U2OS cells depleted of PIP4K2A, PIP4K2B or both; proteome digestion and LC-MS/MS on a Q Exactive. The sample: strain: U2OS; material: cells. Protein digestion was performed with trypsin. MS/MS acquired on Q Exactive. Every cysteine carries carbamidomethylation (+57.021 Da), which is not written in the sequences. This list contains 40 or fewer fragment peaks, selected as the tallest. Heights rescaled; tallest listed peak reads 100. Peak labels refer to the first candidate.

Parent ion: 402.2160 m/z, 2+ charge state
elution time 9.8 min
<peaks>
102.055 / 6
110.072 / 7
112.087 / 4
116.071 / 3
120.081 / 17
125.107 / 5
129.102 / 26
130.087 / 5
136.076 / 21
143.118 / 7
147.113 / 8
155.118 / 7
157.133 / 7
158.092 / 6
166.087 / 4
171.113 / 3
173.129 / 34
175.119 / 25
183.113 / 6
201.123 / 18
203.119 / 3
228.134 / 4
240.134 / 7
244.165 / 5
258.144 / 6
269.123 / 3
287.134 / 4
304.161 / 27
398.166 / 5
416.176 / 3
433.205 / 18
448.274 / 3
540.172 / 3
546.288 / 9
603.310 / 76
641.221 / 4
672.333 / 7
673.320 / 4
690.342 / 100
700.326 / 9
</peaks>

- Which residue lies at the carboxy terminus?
  Arginine, R.

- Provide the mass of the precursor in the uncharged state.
  802.417 Da, obtained as 2 × (m/z − 1.00728).

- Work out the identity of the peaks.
  - y1, 175.119
- y2, 304.161
- y3, 433.205
- y4, 546.288
- y5, 603.310
- y6, 690.342
- b2, 201.123
- b3, 258.144
- y1-17, 158.092
- y2-17, 287.134
- y3-17, 416.176
- y6-18, 672.333
- y6-17, 673.320
- b2-18, 183.113
- b3-18, 240.134
- a2, 173.129
- int. GI-28, 143.118
- int. GI, 171.113
- imm E, 102.055
- imm R-17, 112.087

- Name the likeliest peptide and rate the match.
  LSGIEER
Reliability: high
Could also be: -

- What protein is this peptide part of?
  Spectrin beta chain, non-erythrocytic 1 (SPTBN1, Q01082), residues 824 to 830.

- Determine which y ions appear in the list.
  y1, y2, y3, y4, y5 and y6.

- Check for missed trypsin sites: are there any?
  None were missed.